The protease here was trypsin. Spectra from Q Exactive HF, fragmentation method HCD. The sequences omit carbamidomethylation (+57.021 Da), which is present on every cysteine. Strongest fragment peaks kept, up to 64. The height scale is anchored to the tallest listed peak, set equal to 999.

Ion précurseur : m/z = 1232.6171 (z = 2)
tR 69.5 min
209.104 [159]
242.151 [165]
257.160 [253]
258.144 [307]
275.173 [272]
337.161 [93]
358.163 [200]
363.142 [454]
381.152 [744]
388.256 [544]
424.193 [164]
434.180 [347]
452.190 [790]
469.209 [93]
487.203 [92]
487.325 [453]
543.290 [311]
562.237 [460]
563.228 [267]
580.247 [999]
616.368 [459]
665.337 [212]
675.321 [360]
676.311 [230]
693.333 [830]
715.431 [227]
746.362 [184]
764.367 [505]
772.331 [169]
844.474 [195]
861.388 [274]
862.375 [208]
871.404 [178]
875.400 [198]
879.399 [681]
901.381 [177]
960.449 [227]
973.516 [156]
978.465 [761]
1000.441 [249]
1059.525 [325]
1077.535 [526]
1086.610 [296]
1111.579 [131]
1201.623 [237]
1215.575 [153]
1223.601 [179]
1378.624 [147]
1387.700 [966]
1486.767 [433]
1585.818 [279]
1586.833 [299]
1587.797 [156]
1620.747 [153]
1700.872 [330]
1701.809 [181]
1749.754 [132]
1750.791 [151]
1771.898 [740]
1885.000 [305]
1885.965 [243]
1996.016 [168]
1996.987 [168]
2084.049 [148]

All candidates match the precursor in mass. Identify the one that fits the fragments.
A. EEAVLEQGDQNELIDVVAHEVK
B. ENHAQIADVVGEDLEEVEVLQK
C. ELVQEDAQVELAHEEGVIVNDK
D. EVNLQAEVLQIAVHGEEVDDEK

Selected: B, ENHAQIADVVGEDLEEVEVLQK.

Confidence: 99%
Assigned peaks:
580.247 b5
1387.700 y12
693.333 b6
452.190 b4
978.465 b9
381.152 b3
1771.898 y16
879.399 b8
388.256 y3
1077.535 b10
764.367 b7
562.237 b5-H2O
616.368 y5
363.142 b3-H2O
487.325 y4
1486.767 y13
675.321 b6-H2O
434.180 b4-H2O
1700.872 y15
1059.525 b10-H2O
258.144 y2-NH3
1885.000 y17
1586.833 y14 isotope
1086.610 y9
1585.818 y14
861.388 b8-H2O
275.173 y2
563.228 b5-NH3
257.160 y2-H2O
1201.623 y10
676.311 b6-NH3
960.449 b9-H2O
715.431 y6
665.337 a6
862.375 b8-NH3
358.163 internal EDL
875.400 b16++
844.474 y7
746.362 b14++
1223.601 p-H2O++
1996.016 y18-NH3
242.151 internal QI
424.193 a4
209.104 internal HA
973.516 y8
1620.747 b15
2084.049 y19
1378.624 b13
337.161 internal HAQ
487.203 internal EDLE